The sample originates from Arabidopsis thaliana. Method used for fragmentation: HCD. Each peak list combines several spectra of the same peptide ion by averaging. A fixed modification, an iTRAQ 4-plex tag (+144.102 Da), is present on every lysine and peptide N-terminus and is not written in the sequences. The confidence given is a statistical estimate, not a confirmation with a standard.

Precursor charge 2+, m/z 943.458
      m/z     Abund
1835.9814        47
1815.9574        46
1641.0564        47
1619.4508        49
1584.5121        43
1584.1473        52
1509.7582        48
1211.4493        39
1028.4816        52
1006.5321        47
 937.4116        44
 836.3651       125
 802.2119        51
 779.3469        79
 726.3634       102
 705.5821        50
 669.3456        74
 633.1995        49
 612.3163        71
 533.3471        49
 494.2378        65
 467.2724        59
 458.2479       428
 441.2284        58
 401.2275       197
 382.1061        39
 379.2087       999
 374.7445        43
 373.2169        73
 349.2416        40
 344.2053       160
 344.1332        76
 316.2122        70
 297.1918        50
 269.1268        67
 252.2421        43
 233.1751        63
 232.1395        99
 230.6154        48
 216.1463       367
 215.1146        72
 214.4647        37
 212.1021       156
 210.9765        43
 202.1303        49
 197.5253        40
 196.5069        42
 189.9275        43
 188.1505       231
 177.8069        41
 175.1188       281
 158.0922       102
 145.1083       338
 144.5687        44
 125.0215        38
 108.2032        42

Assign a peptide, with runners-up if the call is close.
AQGGPGGGPGGLGGPMDFGR - 99%

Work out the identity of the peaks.
- 145.1083: cleaved tag
- 158.0922: y1-NH3
- 175.1188: y1
- 188.1505: a1
- 212.1021: int GGP
- 215.1146: y2-NH3
- 216.1463: b1
- 232.1395: y2
- 269.1268: int GGPG
- 316.2122: a2
- 344.1332: int PMD
- 344.2053: b2
- 379.2087: y3
- 401.2275: b3
- 441.2284: b4-NH3
- 458.2479: b4
- 494.2378: y4
- 612.3163: b6
- 669.3456: b7
- 726.3634: b8
- 779.3469: y7
- 836.3651: y8

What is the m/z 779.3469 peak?
It is y7 at m/z 779.3469: the last 7 residues (GPMDFGR), charge 1+.

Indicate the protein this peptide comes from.
ATP-dependent zinc metalloprotease FTSH 1, chloroplastic (FTSH1, Q39102), residues 227 to 246.